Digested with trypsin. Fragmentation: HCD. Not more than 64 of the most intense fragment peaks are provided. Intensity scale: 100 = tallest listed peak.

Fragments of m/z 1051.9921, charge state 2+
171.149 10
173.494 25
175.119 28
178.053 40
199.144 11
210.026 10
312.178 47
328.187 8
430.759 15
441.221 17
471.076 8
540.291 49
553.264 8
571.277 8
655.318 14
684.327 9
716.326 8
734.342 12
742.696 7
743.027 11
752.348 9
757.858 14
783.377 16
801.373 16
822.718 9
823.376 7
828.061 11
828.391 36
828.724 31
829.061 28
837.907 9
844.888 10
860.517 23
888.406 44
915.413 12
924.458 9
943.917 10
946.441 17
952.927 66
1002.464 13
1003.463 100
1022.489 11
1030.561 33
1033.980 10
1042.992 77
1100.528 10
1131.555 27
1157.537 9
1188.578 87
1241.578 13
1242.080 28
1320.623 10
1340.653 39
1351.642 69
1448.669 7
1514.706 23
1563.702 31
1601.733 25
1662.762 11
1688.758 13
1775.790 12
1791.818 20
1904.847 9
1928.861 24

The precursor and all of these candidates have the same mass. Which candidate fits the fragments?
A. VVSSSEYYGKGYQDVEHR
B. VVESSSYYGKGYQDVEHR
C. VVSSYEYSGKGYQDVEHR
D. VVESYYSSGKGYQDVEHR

B, peptide VVESSSYYGKGYQDVEHR. Number of matched b and y ions: 27 for A, 34 for B, 24 for C and 29 for D.

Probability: 0.99
Matched peaks: 171.149 (a2), 175.119 (y1), 199.144 (b2), 312.178 (y2), 328.187 (b3), 441.221 (y3), 540.291 (y4), 571.277 (b6-H2O), 655.318 (y5), 716.326 (b13-NH3(2+)), 734.342 (b7-H2O), 752.348 (b7), 757.858 (y12(2+)), 783.377 (y6), 801.373 (y13(2+)), 823.376 (b15-NH3(2+)), 844.888 (y14(2+)), 888.406 (y15(2+)), 915.413 (b8), 943.917 (y16-H2O(2+)), 946.441 (y7), 952.927 (y16(2+)), 1002.464 (y17(2+)), 1003.463 (y8), 1042.992 (precursor-H2O(2+)), 1100.528 (b10), 1131.555 (y9), 1157.537 (b11), 1188.578 (y10), 1320.623 (b12), 1351.642 (y11), 1448.669 (b13), 1514.706 (y12), 1563.702 (b14), 1601.733 (y13), 1662.762 (b15), 1688.758 (y14), 1775.790 (y15), 1791.818 (b16), 1904.847 (y16), 1928.861 (b17)